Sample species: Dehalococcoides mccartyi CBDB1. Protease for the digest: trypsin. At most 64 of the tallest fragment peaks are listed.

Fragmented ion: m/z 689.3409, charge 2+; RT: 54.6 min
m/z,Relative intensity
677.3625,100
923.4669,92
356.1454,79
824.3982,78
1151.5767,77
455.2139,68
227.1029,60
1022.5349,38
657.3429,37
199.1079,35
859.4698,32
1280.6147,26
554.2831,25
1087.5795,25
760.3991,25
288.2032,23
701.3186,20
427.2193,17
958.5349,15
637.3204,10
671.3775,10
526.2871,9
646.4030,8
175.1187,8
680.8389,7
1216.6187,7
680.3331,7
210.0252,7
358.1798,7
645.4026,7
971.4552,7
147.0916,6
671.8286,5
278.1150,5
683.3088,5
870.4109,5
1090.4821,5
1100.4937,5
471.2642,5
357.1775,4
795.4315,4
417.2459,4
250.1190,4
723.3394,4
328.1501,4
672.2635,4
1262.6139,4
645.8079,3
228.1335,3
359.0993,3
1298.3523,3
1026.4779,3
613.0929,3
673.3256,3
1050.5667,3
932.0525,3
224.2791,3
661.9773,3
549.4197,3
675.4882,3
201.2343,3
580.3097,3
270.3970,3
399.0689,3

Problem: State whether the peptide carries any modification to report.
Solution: Yes; oxidation on M6.

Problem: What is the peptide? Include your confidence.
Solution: {"PEEVVM[+15.9949]PYELR": "firm"}

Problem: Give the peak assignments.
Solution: y5+ 677.3625 | y7+ 923.4669 | b3+ 356.1454 | y6+ 824.3982 | y9+ 1151.5767 | b4+ 455.2139 | b2+ 227.1029 | y8+ 1022.5349 | parent-CH4SO++ 657.3429 | a2+ 199.1079 | y7-CH4SO+ 859.4698 | y10+ 1280.6147 | b5+ 554.2831 | y9-CH4SO+ 1087.5795 | y6-CH4SO+ 760.3991 | y2+ 288.2032 | b6+ 701.3186 | a4+ 427.2193 | y8-CH4SO+ 958.5349 | b6-CH4SO+ 637.3204 | a5+ 526.2871 | y1+ 175.1187 | parent-H2O++ 13C 680.8389 | y10-CH4SO+ 1216.6187 | parent-H2O++ 680.3331 | b6-H2O+ 683.3088 | b9+ 1090.4821 | y3+ 417.2459 | a3+ 328.1501 | y10-H2O+ 1262.6139 | b9-CH4SO+ 1026.4779 | a6+ 673.3256 | y4+ 580.3097

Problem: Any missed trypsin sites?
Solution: Missed sites: 0.

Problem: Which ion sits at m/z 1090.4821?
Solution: m/z 1090.4821 corresponds to b9+, i.e. the first 9 residues (PEEVVMPYE), charge 1+.

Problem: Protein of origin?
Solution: Uncharacterized protein (cbdbA59, A0A916KL87), residues 2 to 12.

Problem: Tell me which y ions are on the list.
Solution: y1, y2, y3, y4, y5, y6, y7, y8, y9 and y10.